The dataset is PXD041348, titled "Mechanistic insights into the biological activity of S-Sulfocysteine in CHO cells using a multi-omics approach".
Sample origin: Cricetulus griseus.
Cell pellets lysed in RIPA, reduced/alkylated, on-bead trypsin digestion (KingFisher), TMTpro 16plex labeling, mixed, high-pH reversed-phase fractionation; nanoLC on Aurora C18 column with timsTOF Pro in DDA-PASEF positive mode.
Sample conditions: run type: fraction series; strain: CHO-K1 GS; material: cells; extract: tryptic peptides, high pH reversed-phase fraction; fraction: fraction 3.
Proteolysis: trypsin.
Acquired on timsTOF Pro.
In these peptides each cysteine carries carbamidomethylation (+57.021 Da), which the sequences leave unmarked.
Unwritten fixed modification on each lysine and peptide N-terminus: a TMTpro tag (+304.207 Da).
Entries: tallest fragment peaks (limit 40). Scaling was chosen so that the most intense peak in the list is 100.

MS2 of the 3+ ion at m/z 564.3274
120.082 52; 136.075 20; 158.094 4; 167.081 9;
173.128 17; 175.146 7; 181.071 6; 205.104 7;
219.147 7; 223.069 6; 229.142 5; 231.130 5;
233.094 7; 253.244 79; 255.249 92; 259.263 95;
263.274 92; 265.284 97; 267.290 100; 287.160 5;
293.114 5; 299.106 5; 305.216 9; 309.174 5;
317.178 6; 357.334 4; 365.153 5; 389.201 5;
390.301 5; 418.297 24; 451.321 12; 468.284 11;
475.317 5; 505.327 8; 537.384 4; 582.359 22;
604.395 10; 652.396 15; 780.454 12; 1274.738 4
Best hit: LFSQETVMK [very high]
PTMs: only the fixed ones | Elemental formula: C64[13C]14H129N13[15N]4O21S | Error: -1.0 ppm | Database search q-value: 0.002 | Protein match: Adipocyte plasma membrane-associated protein (Apmap, G3H6Z8) | Position in protein: 347-355 | Taxon: Cricetulus griseus | Measured neutral mass: 1689.960 Da | Residues whose order the peaks leave open: F2-S3, E5-V7
Marked peaks: 120.082: Imm-F | 418.297: b1+ | 582.359: y2+ | 652.396: b3+ | 451.321: y1+ | 780.454: b4+ | 305.216: cleaved tag | 390.301: a1+